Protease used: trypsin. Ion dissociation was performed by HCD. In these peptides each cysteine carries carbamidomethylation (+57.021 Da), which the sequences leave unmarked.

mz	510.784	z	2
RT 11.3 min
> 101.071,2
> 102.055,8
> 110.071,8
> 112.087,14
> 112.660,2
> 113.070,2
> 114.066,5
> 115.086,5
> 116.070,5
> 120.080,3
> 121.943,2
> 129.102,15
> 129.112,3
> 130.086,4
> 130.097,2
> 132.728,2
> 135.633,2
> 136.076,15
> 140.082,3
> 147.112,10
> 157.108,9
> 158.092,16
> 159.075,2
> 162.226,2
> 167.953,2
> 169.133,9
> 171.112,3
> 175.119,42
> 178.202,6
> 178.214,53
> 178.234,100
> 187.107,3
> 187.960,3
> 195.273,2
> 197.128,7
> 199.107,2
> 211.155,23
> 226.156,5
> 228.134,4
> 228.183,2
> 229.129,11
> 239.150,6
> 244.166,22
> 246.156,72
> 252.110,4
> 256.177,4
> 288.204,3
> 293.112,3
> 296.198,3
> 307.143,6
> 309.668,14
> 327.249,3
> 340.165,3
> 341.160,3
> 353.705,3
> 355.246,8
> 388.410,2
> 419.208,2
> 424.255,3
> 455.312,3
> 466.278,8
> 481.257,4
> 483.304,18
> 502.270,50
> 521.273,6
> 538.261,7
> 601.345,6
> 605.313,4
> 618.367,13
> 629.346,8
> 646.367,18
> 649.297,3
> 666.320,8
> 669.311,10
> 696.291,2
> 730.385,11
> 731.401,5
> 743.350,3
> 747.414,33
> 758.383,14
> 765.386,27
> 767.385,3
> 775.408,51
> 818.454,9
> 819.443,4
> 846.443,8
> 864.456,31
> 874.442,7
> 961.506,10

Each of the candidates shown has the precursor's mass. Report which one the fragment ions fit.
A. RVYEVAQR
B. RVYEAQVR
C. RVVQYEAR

The peptide is RVVQYEAR (C). b and y ions with a match: 5 for A, 5 for B and 12 for C.

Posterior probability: 99%
Labelled peaks: 175.119 y1 +R | 246.156 y2 +A | 538.261 y4 +YE | 666.320 y5 +Q | 765.386 y6 +V | 864.456 y7 +V | 256.177 b2 +RV | 355.246 b3 +V | 483.304 b4 +Q | 646.367 b5 +Y | 775.408 b6 +E | 846.443 b7 +A | 157.108 y1-H2O | 158.092 y1-NH3 | 229.129 y2-NH3 | 649.297 y5-NH3 | 239.150 b2-NH3 | 466.278 b4-NH3 | 629.346 b5-NH3 | 758.383 b6-NH3 | 129.112 a1 | 228.183 a2 | 327.249 a3 | 618.367 a5 | 747.414 a6 | 818.454 a7 | 502.270 precursor-NH3++ | 228.134 internal-VQ | 293.112 internal-YE | 101.071 imm Q | 102.055 imm E | 112.087 imm R-NH3 | 136.076 imm Y